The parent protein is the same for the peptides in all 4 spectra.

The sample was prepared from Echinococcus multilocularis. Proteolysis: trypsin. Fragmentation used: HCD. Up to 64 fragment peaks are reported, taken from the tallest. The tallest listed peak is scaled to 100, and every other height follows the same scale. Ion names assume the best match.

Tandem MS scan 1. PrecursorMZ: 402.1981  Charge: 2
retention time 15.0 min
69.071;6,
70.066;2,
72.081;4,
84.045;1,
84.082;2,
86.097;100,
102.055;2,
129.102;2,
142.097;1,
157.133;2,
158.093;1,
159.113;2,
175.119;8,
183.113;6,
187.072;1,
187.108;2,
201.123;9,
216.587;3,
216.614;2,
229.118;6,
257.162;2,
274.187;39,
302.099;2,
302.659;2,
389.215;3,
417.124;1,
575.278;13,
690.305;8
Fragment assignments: y1 175.119; y2 274.187; y3 389.215; y5 575.278; y6 690.305; b2 229.118; y1-NH3 158.093; y2-NH3 257.162; a2 201.123; int. GE 187.072; int. DGE 302.099; int. DGED 417.124; imm(V) 72.081; imm(E-H2O) 84.045; imm(L/I) 86.097; imm(E) 102.055
Ranking:
* IDGEDVR [99%]

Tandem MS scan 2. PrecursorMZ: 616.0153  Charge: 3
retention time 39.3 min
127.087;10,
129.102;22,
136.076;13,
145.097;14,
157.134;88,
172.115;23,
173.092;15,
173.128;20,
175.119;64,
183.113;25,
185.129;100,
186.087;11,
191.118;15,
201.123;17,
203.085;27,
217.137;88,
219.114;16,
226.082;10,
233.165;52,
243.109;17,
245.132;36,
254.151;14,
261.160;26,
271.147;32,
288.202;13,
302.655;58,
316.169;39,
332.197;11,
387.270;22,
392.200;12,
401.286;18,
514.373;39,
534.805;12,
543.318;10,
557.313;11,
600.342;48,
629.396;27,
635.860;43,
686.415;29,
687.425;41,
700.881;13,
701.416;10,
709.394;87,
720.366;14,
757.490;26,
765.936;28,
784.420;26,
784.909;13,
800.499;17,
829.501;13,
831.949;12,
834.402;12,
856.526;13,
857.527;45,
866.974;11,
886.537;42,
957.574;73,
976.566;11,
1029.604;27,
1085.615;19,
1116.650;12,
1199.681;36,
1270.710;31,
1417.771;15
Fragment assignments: y1 175.119; y2 288.202; y3 401.286; y4 514.373; y5 629.396; y6 757.490; y7 886.537; y8 957.574; y9++ 543.318; y10 1199.681; y10++ 600.342; y11 1270.710; y11++ 635.860; y12 1417.771; y12++ 709.394; y13++ 765.936; y15++ 866.974; b2 185.129; b3 316.169; y9-NH3++ 534.805; y12-NH3++ 700.881; a2 157.134; int. AN 186.087; int. FA-CO 191.118; int. AM 203.085; int. MI-CO 217.137; int. FA 219.114; int. IF-CO 233.165; int. NQ 243.109; int. MI 245.132; int. IF 261.160; int. IFA 332.197; int. MIF 392.200
Ranking:
* IAMIFANQAEKDILLR [99%]

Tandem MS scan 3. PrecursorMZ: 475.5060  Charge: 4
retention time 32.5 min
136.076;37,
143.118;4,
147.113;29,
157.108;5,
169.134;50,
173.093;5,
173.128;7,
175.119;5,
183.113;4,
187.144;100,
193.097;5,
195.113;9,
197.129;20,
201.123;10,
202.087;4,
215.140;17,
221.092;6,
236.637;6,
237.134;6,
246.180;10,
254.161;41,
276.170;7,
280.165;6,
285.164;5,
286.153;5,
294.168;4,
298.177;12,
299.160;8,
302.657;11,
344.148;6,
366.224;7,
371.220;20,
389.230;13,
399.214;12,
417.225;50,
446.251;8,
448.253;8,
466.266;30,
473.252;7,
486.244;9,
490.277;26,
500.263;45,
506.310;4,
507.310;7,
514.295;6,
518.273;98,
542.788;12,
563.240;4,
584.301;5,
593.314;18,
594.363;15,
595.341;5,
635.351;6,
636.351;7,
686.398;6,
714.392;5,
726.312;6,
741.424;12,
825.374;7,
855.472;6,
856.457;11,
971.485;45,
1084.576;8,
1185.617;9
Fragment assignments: y1 147.113; y2 246.180; y4 466.266; y5 594.363; y6 741.424; y6++ 371.220; y7 856.457; y8 971.485; y8++ 486.244; y9 1084.576; y9++ 542.788; y10 1185.617; y10++ 593.314; b2 254.161; b3 417.225; b4 518.273; b6 714.392; y4-H2O 448.253; y10-H2O++ 584.301; b2-NH3 237.134; b3-H2O 399.214; b4-H2O 500.263; b5-H2O++ 299.160; a3 389.230; a4 490.277; a6 686.398; int. PV-CO 169.134; int. VT-CO 173.128; int. VT-H2O 183.113; int. TL-CO 187.144; int. GY-CO 193.097; int. PV 197.129; int. VT 201.123; int. TL 215.140; int. GY 221.092; int. FK 276.170; int. TPV-H2O 280.165; int. TPV 298.177; int. LDD 344.148; imm(Y) 136.076
Ranking:
* RPYTPVTLDDFKGYVK [99%]

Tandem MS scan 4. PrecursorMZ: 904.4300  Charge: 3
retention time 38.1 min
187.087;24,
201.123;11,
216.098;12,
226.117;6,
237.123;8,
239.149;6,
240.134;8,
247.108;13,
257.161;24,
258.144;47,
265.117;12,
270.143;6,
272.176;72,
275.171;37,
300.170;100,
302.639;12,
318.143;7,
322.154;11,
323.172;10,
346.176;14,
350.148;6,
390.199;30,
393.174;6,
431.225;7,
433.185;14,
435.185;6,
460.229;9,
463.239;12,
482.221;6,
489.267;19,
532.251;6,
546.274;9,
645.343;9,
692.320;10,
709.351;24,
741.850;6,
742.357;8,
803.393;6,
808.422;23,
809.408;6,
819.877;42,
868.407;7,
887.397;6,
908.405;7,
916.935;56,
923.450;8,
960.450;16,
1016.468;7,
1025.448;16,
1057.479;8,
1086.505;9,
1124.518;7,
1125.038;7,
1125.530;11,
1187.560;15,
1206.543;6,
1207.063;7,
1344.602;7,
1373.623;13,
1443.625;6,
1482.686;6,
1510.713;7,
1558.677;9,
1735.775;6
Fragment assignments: y2 275.171; y3 390.199; y4 489.267; y6 709.351; y7 808.422; y8 923.450; y9 1086.505; y10 1187.560; y11 1373.623; y12 1510.713; y13++ 819.877; y14++ 868.407; y15++ 916.935; y16++ 960.450; y19++ 1125.038; y20++ 1206.543; b2 300.170; b3 463.239; y2-H2O 257.161; y2-NH3 258.144; y3-NH3++ 187.087; y6-NH3 692.320; y6-H2O++ 346.176; y17-NH3++ 1016.468; b4-H2O 546.274; b5-H2O 645.343; a2 272.176; int. TV 201.123; int. PQ 226.117; int. YT-CO 237.123; int. YT-H2O 247.108; int. YT 265.117; int. WY-CO 322.154; int. PPQ 323.172; int. WY 350.148; int. YDVG 435.185; int. PPQH 460.229; y19++ M+1 1125.530
Ranking:
* IWYTVESPPQHWTYDVGYVDQK [99%]

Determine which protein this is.
NADH cytochrome b5 reductase 3 (EmuJ_000865900, A0A068YCN9).

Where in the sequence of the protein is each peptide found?
IDGEDVR (116-122), RPYTPVTLDDFKGYVK (123-138), IAMIFANQAEKDILLR (231-246), IWYTVESPPQHWTYDVGYVDQK (262-283).

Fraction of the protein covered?
19% of the sequence (61 out of 328 residues).